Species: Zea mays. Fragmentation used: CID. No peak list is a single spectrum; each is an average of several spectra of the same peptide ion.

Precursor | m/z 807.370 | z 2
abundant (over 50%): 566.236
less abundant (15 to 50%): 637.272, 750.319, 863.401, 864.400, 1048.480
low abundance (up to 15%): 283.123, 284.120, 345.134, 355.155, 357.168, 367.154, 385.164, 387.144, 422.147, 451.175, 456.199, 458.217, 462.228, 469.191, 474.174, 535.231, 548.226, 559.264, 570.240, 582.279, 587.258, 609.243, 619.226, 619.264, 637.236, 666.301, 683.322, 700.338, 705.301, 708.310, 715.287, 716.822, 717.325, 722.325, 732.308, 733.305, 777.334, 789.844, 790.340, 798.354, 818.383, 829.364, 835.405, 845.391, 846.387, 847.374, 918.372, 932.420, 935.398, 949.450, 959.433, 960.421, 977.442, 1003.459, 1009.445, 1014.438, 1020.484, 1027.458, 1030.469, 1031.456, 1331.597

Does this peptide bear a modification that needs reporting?
No.

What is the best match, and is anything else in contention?
ISQEEYLNAPGETY (confident)

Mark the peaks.
283.123 is y2 | 469.191 is y4 | 566.236 is y5 | 637.272 is y6 | 864.400 is y8 | 1027.458 is y9 | 458.217 is b4 | 587.258 is b5 | 750.319 is b6 | 863.401 is b7 | 977.442 is b8 | 1048.480 is b9 | 1331.597 is b12 | 451.175 is y4-H2O | 548.226 is y5-H2O | 619.264 is y6-H2O | 847.374 is y8-NH3 | 1009.445 is y9-H2O | 732.308 is b6-H2O | 845.391 is b7-H2O | 959.433 is b8-H2O | 960.421 is b8-NH3 | 1030.469 is b9-H2O | 1031.456 is b9-NH3 | 559.264 is a5 | 722.325 is a6 | 835.405 is a7 | 949.450 is a8 | 1020.484 is a9 | 798.354 is p-H2O^2 | 284.120 is internal PGE | 345.134 is internal SQE | 355.155 is internal APGE | 385.164 is internal PGET | 387.144 is internal QEE | 422.147 is internal EEY | 462.228 is internal YLNA | 474.174 is internal SQEE | 535.231 is internal EEYL

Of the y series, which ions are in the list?
y2, y4, y5, y6, y8 and y9.

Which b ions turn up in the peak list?
b4, b5, b6, b7, b8, b9 and b12.

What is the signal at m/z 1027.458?
The signal at m/z 1027.458 is annotated y9: the last 9 residues (YLNAPGETY), charge 1+.